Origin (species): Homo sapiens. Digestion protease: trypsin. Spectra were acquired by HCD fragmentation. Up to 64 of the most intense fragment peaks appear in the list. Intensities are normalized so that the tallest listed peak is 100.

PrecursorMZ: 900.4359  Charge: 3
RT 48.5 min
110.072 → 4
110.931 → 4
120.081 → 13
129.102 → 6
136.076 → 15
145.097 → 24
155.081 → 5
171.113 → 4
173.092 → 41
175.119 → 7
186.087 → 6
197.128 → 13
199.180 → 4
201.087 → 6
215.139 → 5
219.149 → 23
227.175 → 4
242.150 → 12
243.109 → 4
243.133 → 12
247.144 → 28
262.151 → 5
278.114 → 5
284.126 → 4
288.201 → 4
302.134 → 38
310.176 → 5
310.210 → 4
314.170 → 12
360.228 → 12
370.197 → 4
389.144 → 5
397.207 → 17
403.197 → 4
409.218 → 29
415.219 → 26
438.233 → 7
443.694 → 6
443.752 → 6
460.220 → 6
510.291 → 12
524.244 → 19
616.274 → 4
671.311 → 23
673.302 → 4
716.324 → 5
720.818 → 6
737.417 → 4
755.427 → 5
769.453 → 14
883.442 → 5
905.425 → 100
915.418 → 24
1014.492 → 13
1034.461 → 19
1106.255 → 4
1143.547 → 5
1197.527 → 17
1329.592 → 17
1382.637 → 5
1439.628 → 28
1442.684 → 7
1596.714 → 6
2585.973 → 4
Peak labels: y1 at 175.119, y2 at 262.151, y3 at 409.218, y4 at 524.244, y5 at 671.311, y7 at 905.425, y8 at 1034.461, y9 at 1197.527, y12 at 1439.628, b2 at 173.092, b3 at 302.134, b4 at 415.219, b7 at 755.427, b19++ at 1014.492, b2-H2O at 155.081, b3-H2O at 284.126, b4-H2O at 397.207, b5-H2O at 510.291, b7-H2O at 737.417, a2 at 145.097, int. VA at 171.113, int. AN at 186.087, int. LL-CO at 199.180, int. AE at 201.087, int. EL-CO at 215.139, int. LL at 227.175, int. LQ at 242.150, int. GGQ at 243.109, int. EL at 243.133, int. NY at 278.114, int. AEL at 314.170, H immonium at 110.072, F immonium at 120.081, Y immonium at 136.076
ID: TAELLQVANYGVGGQYEPHFDFSR at M+1 (confidence 90%)
Mods: none
Formula: C122H176N32O38
Calculated mass: 2697.2823 Da
Share of listed intensity explained: 69%
Cleavages seen: 13 of 23
Measured neutral mass: 2698.286 Da (M+1 peak)
Stretches of unproven order: T1-A2, L5-V7, A8-V12, G13-Q15, P18-H19